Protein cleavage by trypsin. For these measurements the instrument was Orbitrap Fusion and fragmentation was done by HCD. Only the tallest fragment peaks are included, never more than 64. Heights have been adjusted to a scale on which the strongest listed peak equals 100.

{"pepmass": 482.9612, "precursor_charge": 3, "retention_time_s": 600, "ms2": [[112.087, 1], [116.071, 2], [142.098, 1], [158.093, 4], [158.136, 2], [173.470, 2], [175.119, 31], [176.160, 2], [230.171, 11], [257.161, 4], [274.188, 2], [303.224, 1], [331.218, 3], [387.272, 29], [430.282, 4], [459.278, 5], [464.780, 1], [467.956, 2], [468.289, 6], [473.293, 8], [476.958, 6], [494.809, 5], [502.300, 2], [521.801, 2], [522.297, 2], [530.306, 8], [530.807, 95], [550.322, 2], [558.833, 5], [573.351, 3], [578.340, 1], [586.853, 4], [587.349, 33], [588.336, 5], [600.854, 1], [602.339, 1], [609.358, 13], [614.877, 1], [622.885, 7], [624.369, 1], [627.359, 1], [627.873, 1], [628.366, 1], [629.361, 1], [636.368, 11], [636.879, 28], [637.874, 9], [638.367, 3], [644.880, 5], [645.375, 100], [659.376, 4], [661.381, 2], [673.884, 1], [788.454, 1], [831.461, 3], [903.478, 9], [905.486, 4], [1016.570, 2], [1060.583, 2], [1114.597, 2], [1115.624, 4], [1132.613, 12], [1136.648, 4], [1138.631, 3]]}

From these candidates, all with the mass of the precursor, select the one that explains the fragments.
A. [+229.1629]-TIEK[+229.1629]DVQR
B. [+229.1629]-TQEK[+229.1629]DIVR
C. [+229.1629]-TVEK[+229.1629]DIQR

Option B: [+229.1629]-TQEK[+229.1629]DIVR.

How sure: secure, 99%
Assigned peaks:
mz,ion
175.12,y1
274.19,y2
387.27,y3
502.30,y4
430.28,y5++
494.81,y6++
558.83,y7++
331.22,b1
459.28,b2
473.29,b4++
530.81,b5++
587.35,b6++
636.88,b7++
158.09,y1-NH3
257.16,y2-NH3
550.32,y7-NH3++
464.78,b4-NH3++
521.80,b5-H2O++
522.30,b5-NH3++
578.34,b6-H2O++
627.87,b7-H2O++
628.37,b7-NH3++
303.22,a1
476.96,precursor-H2O+++
602.34,int(EK[+229.1629]D)
112.09,imm R-NH3
230.17,tag ion